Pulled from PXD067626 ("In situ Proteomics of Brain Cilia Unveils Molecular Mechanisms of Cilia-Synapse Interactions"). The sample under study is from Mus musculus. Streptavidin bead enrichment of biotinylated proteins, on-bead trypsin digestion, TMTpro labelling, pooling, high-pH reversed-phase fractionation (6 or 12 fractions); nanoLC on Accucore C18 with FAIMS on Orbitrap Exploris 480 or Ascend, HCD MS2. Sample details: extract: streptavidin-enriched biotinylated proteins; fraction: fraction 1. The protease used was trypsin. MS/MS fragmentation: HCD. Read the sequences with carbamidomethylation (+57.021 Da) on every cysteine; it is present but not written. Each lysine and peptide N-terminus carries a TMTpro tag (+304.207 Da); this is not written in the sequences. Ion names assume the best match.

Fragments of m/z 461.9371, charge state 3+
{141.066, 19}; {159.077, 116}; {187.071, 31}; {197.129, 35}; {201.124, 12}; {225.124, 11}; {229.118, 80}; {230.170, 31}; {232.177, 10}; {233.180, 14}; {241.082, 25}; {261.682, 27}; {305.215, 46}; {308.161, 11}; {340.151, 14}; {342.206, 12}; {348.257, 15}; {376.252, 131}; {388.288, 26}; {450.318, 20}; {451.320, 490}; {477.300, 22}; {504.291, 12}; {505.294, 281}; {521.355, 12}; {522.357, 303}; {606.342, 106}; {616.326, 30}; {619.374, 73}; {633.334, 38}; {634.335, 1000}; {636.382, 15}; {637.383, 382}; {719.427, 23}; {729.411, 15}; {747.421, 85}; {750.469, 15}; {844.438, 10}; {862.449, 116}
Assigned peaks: {"y1": 451.320, "y2": 522.357, "y2²⁺": 261.682, "y3": 637.383, "y4": 750.469, "b1": 376.252, "b2": 505.294, "b3": 634.335, "b4": 747.421, "b5": 862.449, "y3-H2O": 619.374, "b3-H2O": 616.326, "b4-H2O": 729.411, "b5-H2O": 844.438, "a1": 348.257, "a2": 477.300, "a3": 606.342, "a4": 719.427, "DA-CO internal": 159.077, "DA internal": 187.071, "ID-CO internal": 201.124, "ID internal": 229.118, "tag ion": 305.215}
Potential peptides:
1) AEEIDAK (near certain, 99%)
Precursor mass error: -0.6 ppm | Intensity explained: 92% | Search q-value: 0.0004 | Order not shown by the fragments: none